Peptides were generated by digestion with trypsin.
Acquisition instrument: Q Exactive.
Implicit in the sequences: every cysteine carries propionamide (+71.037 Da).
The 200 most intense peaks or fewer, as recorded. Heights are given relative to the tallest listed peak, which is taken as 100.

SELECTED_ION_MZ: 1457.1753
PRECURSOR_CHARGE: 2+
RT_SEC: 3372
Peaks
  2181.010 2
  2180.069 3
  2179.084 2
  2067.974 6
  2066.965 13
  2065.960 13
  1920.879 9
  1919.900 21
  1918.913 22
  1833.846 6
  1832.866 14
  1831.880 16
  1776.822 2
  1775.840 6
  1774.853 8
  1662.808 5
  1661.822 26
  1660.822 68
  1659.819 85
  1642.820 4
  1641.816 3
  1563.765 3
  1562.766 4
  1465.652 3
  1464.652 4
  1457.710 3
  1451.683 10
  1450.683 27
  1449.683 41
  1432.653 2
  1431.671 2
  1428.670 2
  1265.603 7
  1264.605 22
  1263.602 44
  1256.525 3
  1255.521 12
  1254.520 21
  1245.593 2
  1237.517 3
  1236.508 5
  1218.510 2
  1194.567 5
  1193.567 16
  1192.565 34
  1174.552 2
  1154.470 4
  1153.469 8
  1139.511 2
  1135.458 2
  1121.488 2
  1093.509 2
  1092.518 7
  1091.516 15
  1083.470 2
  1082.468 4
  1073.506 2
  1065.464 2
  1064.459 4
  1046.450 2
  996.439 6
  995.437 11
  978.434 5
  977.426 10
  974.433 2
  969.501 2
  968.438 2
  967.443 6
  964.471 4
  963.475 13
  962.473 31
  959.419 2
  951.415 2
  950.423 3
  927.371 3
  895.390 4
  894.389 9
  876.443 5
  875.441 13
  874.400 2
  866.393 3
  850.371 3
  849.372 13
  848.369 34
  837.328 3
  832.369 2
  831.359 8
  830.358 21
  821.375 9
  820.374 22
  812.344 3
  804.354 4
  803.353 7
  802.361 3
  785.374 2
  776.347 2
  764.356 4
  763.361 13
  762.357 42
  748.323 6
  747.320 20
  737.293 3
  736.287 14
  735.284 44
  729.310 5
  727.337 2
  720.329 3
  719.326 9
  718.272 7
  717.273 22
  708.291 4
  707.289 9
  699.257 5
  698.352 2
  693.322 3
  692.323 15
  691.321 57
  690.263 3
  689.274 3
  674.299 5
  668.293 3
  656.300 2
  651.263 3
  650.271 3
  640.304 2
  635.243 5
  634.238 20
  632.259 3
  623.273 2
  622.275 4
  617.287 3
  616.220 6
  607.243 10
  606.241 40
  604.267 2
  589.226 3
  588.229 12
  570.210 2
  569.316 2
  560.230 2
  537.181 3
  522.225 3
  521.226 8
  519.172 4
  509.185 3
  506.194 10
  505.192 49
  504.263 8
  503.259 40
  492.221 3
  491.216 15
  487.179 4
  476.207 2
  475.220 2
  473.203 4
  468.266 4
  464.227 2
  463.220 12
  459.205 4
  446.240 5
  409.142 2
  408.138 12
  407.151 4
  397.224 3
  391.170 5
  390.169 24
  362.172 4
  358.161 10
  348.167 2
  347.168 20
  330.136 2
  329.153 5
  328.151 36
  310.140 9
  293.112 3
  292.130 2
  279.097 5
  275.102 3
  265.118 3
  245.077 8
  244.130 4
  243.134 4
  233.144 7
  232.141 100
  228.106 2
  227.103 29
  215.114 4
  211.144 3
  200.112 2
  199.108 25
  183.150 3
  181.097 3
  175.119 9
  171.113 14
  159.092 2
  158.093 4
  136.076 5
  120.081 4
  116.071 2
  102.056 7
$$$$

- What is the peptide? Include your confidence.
  1. TPEYDELFSGDPIWATESLAGMGVDGR (0.99)

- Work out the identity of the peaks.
  y2 at 232.141 | y16 at 1659.819 | y16 isotope at 1660.822 | y7 at 691.321 | internal PEYD at 505.192 | b6 at 735.284 | y13 at 1263.602 | y8 at 762.357 | y14 at 1449.683 | y5 at 503.259 | b5 at 606.241 | b3 at 328.151 | y12 at 1192.565 | b7 at 848.369 | y10 at 962.473 | internal PE at 227.103 | y14 isotope at 1450.683 | y16 2nd isotope at 1661.822 | b2 at 199.108 | internal PEY at 390.169 | a7 at 820.374 | y13 isotope at 1264.605 | b6-H2O at 717.273 | y19 at 1918.913 | b11 at 1254.520 | b7-H2O at 830.358 | internal PEYDEL at 747.320 | y3 at 347.168 | internal PEYDE at 634.238 | y12 isotope at 1193.567 | y18 at 1831.880 | y7 isotope at 692.323 | y11 at 1091.516 | b4 at 491.216 | a2 at 171.113 | b6 isotope at 736.287 | y9 at 875.441 | y20 at 2065.960 | y8 isotope at 763.361 | y20 isotope at 2066.965 | y10 isotope at 963.475 | b7 isotope at 849.372 | b5-H2O at 588.229 | a4 at 463.220 | internal EYD at 408.138 | b11 isotope at 1255.521 | b8 at 995.437 | b8-H2O at 977.426 | internal DEL at 358.161 | internal PEYD isotope at 506.194 | b5 isotope at 607.243 | y14 2nd isotope at 1451.683 | b3-H2O at 310.140 | y1 at 175.119 | a6 at 707.289 | a7 isotope at 821.375 | b7-H2O isotope at 831.359 | y17 at 1774.853 | internal YDEL at 521.226 | y5 isotope at 504.263 | internal DE at 245.077 | E immonium at 102.056 | b6-H2O isotope at 718.272 | y2 isotope at 233.144 | y13 2nd isotope at 1265.603 | y11 isotope at 1092.518 | internal PEYDEL isotope at 748.323 | y20 2nd isotope at 2067.974 | a8 at 967.443 | b8 isotope at 996.439 | b3 isotope at 329.153 | internal PEYDE isotope at 635.243 | b11-H2O at 1236.508 | y12 2nd isotope at 1194.567 | b8-H2O isotope at 978.434 | y9 isotope at 876.443 | y4 at 446.240 | internal PEY isotope at 391.170 | y7-NH3 at 674.299 | Y immonium at 136.076 | internal YD at 279.097 | b13 at 1464.652 | a6 isotope at 708.291 | F immonium at 120.081 | y15 at 1562.766 | y1-NH3 at 158.093 | b9 at 1082.468 | b9-H2O at 1064.459 | b4-H2O at 473.203 | y16-H2O isotope at 1642.820 | y2-NH3 at 215.114 | internal EL at 243.134 | y10 2nd isotope at 964.471 | y16-H2O at 1641.816 | b11 2nd isotope at 1256.525 | y7 2nd isotope at 693.322 | internal PIW at 397.224 | internal YDEL isotope at 522.225 | b4 isotope at 492.221 | internal EYDE at 537.181 | internal PI-CO at 183.150 | b11-H2O isotope at 1237.517 | y15 isotope at 1563.765 | internal EY at 293.112 | internal EY-CO at 265.118 | internal PI at 211.144 | internal EY-H2O at 275.102 | b6 2nd isotope at 737.293 | b13 isotope at 1465.652 | b7 2nd isotope at 850.371 | b2-H2O at 181.097 | y13-H2O at 1245.593 | y3 isotope at 348.167 | internal PIWATE at 698.352 | internal PE isotope at 228.106 | a8 isotope at 968.438 | b10-H2O at 1121.488 | y14-NH3 at 1432.653 | y11-H2O at 1073.506 | y14-H2O at 1431.671 | a4 isotope at 464.227 | W immonium at 159.092 | b2 isotope at 200.112 | b9 isotope at 1083.470 | y12-H2O at 1174.552 | internal EYD isotope at 409.142 | b7-H2O 2nd isotope at 832.369 | b9-H2O isotope at 1065.464 | internal FSG at 292.130

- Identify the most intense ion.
  m/z 232.141 is y2: the last 2 residues (GR), charge 1+.